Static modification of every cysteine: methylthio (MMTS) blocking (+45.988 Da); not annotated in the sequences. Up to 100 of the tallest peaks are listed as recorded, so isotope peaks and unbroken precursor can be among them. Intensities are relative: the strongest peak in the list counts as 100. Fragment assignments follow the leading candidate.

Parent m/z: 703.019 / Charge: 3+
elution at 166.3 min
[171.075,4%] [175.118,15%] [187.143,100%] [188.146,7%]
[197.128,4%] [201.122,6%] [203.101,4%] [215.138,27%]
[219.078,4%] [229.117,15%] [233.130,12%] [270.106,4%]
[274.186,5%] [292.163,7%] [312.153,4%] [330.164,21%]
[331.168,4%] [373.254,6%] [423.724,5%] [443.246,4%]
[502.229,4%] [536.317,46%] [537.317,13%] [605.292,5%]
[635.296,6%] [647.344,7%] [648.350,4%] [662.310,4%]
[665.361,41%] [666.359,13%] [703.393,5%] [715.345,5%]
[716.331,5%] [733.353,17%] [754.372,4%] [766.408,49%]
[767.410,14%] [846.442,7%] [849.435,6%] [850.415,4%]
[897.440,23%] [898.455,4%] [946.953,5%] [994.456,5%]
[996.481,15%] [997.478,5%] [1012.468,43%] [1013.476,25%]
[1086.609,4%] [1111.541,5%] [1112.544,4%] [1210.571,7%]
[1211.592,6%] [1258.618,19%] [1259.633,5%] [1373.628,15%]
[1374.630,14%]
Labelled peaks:
mz,ion
175.118,y1
274.186,y2
373.254,y3
536.317,y4
665.361,y5
766.408,y6
897.440,y7
1012.468,y8
1111.541,y9
1258.618,y10
1373.628,y11
946.953,y15²⁺
215.138,b2
330.164,b3
443.246,b4
849.435,b7
647.344,y5-H2O
994.456,y8-H2O
197.128,b2-H2O
312.153,b3-H2O
662.310,b11-H2O²⁺
187.143,a2
201.122,internal-LD-CO
229.117,internal-LD
292.163,internal-YK
188.146,a2 13C
331.168,b3 13C
537.317,y4 13C
648.350,y5-H2O 13C
666.359,y5 13C
767.410,y6 13C
1013.476,y8 13C
1112.544,y9 13C
1374.630,y11 13C
Leading candidate: TLDLYKDFVDMTEYVVR
P(correct): 99%
Modifications: none
Molecular formula: C96H147N21O30S
Theoretical neutral mass: 2106.0343 Da
Share of listed intensity explained: 80%
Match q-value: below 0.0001
Protein's organism: Saccharomyces cerevisiae
Residues the ladder does not order: T1-L2, Y5-K6

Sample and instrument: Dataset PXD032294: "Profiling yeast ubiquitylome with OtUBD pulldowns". Sample origin: Saccharomyces cerevisiae. Sample details: material: whole cell lysate, affinity pulldown eluate; medium: YPD; time: mid-exponential phase. The protein sample was treated with trypsin for digestion. MS/MS acquired on Q Exactive.